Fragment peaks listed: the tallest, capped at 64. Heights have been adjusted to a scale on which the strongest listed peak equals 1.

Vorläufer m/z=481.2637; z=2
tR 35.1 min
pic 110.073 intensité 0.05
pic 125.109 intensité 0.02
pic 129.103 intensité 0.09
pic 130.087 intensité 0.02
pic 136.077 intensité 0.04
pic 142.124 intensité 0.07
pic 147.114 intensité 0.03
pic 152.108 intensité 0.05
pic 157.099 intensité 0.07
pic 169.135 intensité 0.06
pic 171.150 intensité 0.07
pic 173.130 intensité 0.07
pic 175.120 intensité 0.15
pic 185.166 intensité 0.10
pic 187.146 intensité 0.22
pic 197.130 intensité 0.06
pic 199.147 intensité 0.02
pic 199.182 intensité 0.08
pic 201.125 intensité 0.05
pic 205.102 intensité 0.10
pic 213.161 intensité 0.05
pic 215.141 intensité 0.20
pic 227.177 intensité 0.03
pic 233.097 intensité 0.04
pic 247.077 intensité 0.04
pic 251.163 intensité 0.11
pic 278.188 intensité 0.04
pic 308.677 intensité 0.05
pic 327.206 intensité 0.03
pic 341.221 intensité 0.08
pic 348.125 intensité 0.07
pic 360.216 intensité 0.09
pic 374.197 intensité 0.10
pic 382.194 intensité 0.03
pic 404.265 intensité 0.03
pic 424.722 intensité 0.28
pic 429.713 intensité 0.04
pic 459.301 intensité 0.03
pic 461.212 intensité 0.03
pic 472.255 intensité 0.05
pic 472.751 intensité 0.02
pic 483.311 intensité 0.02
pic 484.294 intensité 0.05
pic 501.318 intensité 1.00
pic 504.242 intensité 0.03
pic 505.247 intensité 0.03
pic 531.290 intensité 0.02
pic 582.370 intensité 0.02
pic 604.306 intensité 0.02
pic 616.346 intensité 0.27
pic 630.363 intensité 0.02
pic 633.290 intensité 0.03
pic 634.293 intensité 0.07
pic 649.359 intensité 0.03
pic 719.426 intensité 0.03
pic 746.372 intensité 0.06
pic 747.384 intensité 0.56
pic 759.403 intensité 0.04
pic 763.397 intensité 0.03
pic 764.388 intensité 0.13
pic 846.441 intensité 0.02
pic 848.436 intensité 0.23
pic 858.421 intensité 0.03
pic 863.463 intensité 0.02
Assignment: LTMDPTKR
Reliability: 99%
PTMs: none | Theoretical neutral mass: 960.5063 Da | Share of listed intensity explained: 66% | Backbone bonds with an ion: 6 of 7 | Protein's organism: Homo sapiens
Peak assignments:
pic 110.073 intensité 0.05 n/a
pic 125.109 intensité 0.02 n/a
pic 129.103 intensité 0.09 n/a
pic 130.087 intensité 0.02 n/a
pic 136.077 intensité 0.04 n/a
pic 142.124 intensité 0.07 n/a
pic 147.114 intensité 0.03 n/a
pic 152.108 intensité 0.05 n/a
pic 157.099 intensité 0.07 n/a
pic 169.135 intensité 0.06 n/a
pic 171.150 intensité 0.07 n/a
pic 173.130 intensité 0.07 n/a
pic 175.120 intensité 0.15 y1
pic 185.166 intensité 0.10 n/a
pic 187.146 intensité 0.22 a2
pic 197.130 intensité 0.06 b2-H2O
pic 199.147 intensité 0.02 n/a
pic 199.182 intensité 0.08 n/a
pic 201.125 intensité 0.05 n/a
pic 205.102 intensité 0.10 TM-CO internal
pic 213.161 intensité 0.05 n/a
pic 215.141 intensité 0.20 b2
pic 227.177 intensité 0.03 n/a
pic 233.097 intensité 0.04 TM internal
pic 247.077 intensité 0.04 MD internal
pic 251.163 intensité 0.11 y4 2+
pic 278.188 intensité 0.04 n/a
pic 308.677 intensité 0.05 y5 2+
pic 327.206 intensité 0.03 PTK internal
pic 341.221 intensité 0.08 n/a
pic 348.125 intensité 0.07 TMD internal
pic 360.216 intensité 0.09 n/a
pic 374.197 intensité 0.10 y6 2+
pic 382.194 intensité 0.03 n/a
pic 404.265 intensité 0.03 y3
pic 424.722 intensité 0.28 y7 2+
pic 429.713 intensité 0.04 n/a
pic 459.301 intensité 0.03 n/a
pic 461.212 intensité 0.03 b4
pic 472.255 intensité 0.05 precursor-H2O 2+
pic 472.751 intensité 0.02 precursor-NH3 2+
pic 483.311 intensité 0.02 y4-H2O
pic 484.294 intensité 0.05 y4-NH3
pic 501.318 intensité 1.00 y4
pic 504.242 intensité 0.03 n/a
pic 505.247 intensité 0.03 n/a
pic 531.290 intensité 0.02 n/a
pic 582.370 intensité 0.02 n/a
pic 604.306 intensité 0.02 n/a
pic 616.346 intensité 0.27 y5
pic 630.363 intensité 0.02 n/a
pic 633.290 intensité 0.03 n/a
pic 634.293 intensité 0.07 n/a
pic 649.359 intensité 0.03 n/a
pic 719.426 intensité 0.03 n/a
pic 746.372 intensité 0.06 n/a
pic 747.384 intensité 0.56 y6
pic 759.403 intensité 0.04 n/a
pic 763.397 intensité 0.03 n/a
pic 764.388 intensité 0.13 n/a
pic 846.441 intensité 0.02 n/a
pic 848.436 intensité 0.23 y7
pic 858.421 intensité 0.03 n/a
pic 863.463 intensité 0.02 n/a

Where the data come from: The sample was obtained from Homo sapiens. Fragmentation was carried out by HCD.